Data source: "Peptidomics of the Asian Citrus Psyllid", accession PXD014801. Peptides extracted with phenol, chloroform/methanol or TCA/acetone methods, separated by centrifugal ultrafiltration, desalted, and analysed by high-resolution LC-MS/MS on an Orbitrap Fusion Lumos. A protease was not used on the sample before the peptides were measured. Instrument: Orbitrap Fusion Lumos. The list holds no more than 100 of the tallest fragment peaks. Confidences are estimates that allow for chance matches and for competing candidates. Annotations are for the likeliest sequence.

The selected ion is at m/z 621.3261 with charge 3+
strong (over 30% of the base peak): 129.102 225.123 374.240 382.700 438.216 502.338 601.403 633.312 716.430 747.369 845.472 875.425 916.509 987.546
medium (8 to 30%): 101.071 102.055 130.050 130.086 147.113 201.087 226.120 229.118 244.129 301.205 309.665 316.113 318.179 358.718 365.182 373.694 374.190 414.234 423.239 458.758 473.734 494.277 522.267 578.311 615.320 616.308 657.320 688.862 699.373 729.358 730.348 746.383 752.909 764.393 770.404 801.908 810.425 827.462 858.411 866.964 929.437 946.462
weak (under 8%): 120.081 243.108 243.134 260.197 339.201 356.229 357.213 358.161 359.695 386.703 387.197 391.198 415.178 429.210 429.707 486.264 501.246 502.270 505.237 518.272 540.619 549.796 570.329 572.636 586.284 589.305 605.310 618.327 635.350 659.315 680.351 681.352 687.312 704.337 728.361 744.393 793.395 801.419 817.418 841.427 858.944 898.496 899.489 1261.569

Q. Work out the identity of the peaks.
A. {"imm. Q": 101.071, "a1+": 102.055, "imm. F": 120.081, "y1-H2O+": 129.102, "b1+": 130.050, "y1-NH3+": 130.086, "y1+": 147.113, "internal AE": 201.087, "b2-H2O+": 225.123, "internal LD": 229.118, "internal NQ": 243.108, "b2+": 243.134, "internal DK": 244.129, "y2+": 260.197, "y5++": 301.205, "internal AED": 316.113, "y3-H2O+": 356.229, "y3-NH3+": 357.213, "b3+": 358.161, "y6++": 358.718, "b6-H2O++": 365.182, "b6++": 374.190, "y3+": 374.240, "internal DKF": 391.198, "y7-H2O++": 414.234, "y7++": 423.239, "b7-H2O++": 429.210, "b7-NH3++": 429.707, "b7++": 438.216, "y8++": 458.758, "b8++": 473.734, "y9++": 494.277, "y4+": 502.338, "internal DKFN": 505.237, "internal KFNQ": 518.272, "y14+++": 540.619, "y10-NH3++": 549.796, "y15+++": 578.311, "y5+": 601.403, "y12-NH3++": 680.351, "y12++": 688.862, "y6+": 716.430, "b6-H2O+": 729.358, "y13-NH3++": 744.393, "b6+": 747.369, "y13++": 752.909, "y14-H2O++": 801.419, "y14-NH3++": 801.908, "y14++": 810.425, "y7-H2O+": 827.462, "y7+": 845.472, "y15++": 866.964, "b7+": 875.425, "y8-H2O+": 898.496, "y8-NH3+": 899.489, "y8+": 916.509, "b8-NH3+": 929.437, "b8+": 946.462, "y9+": 987.546, "b11+": 1261.569}

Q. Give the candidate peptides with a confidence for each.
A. [+42.0106]-SLDKFNQAAEDVKNLK - 99%